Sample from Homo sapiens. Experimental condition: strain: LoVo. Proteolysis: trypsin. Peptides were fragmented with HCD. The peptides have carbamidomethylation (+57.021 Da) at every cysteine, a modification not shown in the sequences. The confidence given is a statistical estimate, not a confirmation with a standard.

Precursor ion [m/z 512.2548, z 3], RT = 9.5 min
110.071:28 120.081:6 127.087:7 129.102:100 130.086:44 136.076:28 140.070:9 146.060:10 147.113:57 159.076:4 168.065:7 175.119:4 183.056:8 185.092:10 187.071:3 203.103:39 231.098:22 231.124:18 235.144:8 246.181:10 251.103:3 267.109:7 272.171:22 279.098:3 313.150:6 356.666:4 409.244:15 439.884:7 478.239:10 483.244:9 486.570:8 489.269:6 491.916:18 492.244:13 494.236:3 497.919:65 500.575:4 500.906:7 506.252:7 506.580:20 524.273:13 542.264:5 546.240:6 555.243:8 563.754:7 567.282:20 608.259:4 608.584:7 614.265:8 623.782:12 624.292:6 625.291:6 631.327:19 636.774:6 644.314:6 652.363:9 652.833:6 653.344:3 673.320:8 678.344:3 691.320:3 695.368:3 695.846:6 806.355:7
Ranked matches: {"[+43.0058]-TEKHESQKDYVK": "70%", "TEKHESQK[+43.0058]DYVK": "30%"}
Same sequence; the site is what is uncertain.
Protein: Src substrate cortactin (CTTN, Q14247); Location: 219-230
Identified fragments (best match):
mz,ion
147.113,y1
246.181,y2
409.244,y3
524.273,y4
652.363,y5
567.282,y9 2+
631.327,y10 2+
695.846,y11 2+
506.252,b8 2+
563.754,b9 2+
129.102,y1-H2O
130.086,y1-NH3
555.243,b9-NH3 2+
636.774,b10-NH3 2+
506.580,p-NH3 3+
110.071,imm(H)
136.076,imm(Y)